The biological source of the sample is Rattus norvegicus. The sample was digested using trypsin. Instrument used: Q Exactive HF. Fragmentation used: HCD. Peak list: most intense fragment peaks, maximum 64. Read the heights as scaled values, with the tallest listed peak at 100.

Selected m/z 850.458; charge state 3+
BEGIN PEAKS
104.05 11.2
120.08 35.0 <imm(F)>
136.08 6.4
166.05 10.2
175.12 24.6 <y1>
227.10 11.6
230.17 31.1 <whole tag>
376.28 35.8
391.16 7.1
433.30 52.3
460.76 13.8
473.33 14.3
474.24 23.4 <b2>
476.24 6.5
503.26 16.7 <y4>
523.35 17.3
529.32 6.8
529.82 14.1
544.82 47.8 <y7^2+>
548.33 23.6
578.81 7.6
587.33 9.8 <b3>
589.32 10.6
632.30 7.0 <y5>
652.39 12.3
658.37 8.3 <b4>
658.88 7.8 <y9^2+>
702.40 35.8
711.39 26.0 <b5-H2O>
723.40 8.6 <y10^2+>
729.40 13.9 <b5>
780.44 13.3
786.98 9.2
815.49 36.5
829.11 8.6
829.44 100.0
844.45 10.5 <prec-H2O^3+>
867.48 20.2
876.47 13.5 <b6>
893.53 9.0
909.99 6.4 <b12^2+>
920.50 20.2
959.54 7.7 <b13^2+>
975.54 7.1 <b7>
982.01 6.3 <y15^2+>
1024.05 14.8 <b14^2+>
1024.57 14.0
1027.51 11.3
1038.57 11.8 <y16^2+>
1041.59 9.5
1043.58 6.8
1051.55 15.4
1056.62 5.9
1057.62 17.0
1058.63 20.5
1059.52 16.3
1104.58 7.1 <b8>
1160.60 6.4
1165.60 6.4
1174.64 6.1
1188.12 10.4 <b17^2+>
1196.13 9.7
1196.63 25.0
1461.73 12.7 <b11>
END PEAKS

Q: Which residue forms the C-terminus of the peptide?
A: R = arginine.

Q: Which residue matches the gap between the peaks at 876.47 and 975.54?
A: Difference 99.07, in line with valine (V) (residue mass 99.07).

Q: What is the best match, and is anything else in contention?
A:
1. (+229.16)-EDLAAFVEELDK(+229.16)VEAQER 0.99